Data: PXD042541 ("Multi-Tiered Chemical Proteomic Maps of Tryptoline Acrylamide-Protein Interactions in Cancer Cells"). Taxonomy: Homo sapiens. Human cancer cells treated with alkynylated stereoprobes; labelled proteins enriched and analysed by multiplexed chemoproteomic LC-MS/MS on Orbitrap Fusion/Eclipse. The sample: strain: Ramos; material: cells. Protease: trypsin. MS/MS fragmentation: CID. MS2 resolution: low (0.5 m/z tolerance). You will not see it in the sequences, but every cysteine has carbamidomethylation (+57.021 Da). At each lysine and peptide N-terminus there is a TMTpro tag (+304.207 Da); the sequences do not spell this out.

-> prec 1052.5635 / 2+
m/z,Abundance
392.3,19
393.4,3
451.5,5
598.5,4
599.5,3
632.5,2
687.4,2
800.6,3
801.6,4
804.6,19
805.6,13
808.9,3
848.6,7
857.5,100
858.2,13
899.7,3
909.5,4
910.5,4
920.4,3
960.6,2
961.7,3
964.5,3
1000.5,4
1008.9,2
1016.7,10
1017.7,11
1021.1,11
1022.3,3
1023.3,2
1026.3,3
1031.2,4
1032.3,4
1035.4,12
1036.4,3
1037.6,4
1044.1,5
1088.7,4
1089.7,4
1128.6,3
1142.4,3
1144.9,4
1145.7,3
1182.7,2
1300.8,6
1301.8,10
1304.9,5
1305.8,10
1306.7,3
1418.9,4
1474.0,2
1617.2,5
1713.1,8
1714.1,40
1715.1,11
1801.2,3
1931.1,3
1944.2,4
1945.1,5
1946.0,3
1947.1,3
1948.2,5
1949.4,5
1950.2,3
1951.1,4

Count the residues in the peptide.
Its length is 17 residues.

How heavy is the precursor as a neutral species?
With 1.00728 as the proton mass, (m/z − 1.00728) × 2 = 2103.112 Da.

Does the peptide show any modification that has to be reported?
None.

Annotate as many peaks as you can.
b(1) = 392.3; b(1) isotope = 393.4; y(6) = 632.5; b(5) = 800.6; y(8) = 804.6; y(8) isotope = 805.6; b(6) = 960.6; y(10) = 1016.7; b(7) = 1088.7; b(9) = 1300.8; y(12) = 1304.9; y(16) = 1713.1

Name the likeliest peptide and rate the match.
SPPTICQPDATGSSLLR [very strong]